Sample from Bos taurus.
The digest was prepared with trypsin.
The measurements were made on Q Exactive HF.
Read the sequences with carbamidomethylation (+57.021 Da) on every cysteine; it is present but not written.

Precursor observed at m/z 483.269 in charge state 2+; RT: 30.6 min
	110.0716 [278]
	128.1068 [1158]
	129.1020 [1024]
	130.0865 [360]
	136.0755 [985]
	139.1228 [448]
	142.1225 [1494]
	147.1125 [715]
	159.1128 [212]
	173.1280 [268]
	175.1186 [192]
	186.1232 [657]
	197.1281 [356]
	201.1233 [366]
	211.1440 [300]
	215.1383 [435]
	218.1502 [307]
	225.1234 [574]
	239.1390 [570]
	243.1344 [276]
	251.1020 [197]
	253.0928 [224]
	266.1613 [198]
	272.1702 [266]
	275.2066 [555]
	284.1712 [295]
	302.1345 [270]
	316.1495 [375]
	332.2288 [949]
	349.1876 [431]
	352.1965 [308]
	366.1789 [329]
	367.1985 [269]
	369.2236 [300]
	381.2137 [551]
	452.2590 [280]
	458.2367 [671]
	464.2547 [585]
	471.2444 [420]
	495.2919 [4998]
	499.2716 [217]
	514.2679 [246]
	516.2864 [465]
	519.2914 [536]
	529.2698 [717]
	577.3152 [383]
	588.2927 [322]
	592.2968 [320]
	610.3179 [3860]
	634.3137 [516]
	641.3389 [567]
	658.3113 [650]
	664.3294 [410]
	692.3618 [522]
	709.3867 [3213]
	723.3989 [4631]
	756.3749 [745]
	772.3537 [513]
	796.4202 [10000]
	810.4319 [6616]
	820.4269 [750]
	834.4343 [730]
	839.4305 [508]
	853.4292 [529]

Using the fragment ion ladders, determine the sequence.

For precursor m/z 483.269 and charge 2+: neutral mass 964.523 Da.

With water plus a proton (19.018) as the starting point, the y ladder from the C-terminus reads:
y1 147.1125: +128.0947 = K
y2 275.2066: +128.0941 = K
y3 332.2288: +57.0222 = G
y4 495.2919: +163.0631 = Y
y5 610.3179: +115.0260 = D
y6 723.3989: +113.0810 = L/I
y7 810.4319: +87.0330 = S
Last y ion to MH+: 155.10 = L/I with the terminal +42.01

b series read N-terminus first; origin at a proton (1.007):
b2 243.1344: +242.1271 = a gap, perhaps E + L/I, or K + N
b4 471.2444: +228.1100 = a gap, perhaps D + L/I, or E + V, or M + P
b5 634.3137: +163.0693 = Y
Interval from the last b ion to the full peptide (MH+ less H2O): 313.21 = a gap (residues unknown)

The peptide that matches is (+42.01)-LSLDYGKK, with a calculated mass of 964.523 Da. Note that the steps do not separate L from I.

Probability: 0.85
Assigned peaks:
810.4319 y7
495.2919 y4
723.3989 y6
610.3179 y5
128.1068 a1
129.1020 y1-18
136.0755 immonium Y
332.2288 y3
147.1125 y1
186.1232 internal GK
225.1234 b2-18
275.2066 y2
634.3137 b5
215.1383 a2
349.1876 internal YGK
471.2444 b4
316.1495 internal SLD
201.1233 internal SL
130.0865 y1-17
243.1344 b2
173.1280 internal SL-28